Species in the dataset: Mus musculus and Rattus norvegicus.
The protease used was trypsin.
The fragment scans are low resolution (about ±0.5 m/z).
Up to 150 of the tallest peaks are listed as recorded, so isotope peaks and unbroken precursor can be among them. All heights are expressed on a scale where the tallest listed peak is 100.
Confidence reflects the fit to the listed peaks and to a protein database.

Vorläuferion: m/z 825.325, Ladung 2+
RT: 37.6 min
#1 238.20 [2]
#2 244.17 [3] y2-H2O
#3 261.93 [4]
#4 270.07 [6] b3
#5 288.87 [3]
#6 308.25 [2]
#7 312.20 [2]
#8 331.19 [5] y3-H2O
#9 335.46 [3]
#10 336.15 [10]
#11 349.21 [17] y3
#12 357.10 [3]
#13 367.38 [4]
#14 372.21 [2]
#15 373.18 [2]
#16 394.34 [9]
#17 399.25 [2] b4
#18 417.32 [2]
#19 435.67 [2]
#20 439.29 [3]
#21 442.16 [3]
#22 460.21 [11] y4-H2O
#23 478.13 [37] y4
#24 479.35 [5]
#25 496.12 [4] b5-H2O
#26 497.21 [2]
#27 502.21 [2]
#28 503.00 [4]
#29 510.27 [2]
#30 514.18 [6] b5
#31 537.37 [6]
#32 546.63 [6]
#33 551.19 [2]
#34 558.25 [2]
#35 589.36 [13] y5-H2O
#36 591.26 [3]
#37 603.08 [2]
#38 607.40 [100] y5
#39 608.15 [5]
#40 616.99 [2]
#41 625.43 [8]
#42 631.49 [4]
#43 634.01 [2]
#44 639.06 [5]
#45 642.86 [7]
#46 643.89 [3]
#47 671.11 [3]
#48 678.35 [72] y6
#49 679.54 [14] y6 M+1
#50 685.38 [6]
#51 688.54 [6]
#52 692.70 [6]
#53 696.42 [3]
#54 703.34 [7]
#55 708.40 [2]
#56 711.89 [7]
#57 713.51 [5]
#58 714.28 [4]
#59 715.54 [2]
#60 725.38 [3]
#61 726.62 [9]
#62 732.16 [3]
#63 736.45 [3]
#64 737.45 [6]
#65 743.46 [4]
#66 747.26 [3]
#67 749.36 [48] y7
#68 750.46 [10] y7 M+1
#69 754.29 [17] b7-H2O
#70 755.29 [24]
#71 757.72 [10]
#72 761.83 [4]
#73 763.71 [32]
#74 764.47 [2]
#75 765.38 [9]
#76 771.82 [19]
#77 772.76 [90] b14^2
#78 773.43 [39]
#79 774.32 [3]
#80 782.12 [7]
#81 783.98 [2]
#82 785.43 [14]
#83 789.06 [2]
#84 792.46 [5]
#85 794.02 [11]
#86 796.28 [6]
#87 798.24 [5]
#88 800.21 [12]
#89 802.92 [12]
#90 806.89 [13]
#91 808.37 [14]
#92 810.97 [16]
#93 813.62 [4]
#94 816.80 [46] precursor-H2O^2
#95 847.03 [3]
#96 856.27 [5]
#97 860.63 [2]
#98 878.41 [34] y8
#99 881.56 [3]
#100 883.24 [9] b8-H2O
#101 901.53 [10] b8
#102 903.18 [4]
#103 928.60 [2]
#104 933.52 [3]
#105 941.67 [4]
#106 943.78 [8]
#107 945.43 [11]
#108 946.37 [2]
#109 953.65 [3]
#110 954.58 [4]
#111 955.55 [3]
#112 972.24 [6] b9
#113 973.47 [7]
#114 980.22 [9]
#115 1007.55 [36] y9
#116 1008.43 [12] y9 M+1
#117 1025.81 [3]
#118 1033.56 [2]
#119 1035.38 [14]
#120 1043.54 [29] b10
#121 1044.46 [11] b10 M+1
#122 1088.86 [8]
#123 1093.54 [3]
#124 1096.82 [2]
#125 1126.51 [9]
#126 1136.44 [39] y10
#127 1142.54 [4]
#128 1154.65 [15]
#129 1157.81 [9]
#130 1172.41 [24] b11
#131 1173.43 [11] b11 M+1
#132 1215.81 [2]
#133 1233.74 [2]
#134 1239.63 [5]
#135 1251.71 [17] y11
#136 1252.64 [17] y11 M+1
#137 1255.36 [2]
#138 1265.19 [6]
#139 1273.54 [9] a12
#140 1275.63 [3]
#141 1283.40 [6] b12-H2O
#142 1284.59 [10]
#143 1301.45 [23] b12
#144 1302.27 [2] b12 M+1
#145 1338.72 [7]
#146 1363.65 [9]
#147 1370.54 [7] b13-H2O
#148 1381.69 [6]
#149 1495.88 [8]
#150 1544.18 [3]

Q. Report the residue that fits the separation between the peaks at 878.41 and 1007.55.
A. The gap equals 129.14 and corresponds to glutamate (E), which has a residue mass of 129.04.

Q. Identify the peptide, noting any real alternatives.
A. GPDEDEEEAAEESRS (very strong)

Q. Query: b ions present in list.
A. b3, b4, b5, b8, b9, b10, b11, b12 and b14.

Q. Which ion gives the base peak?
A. m/z 607.40 is y5: the last 5 residues (EESRS), charge 1+.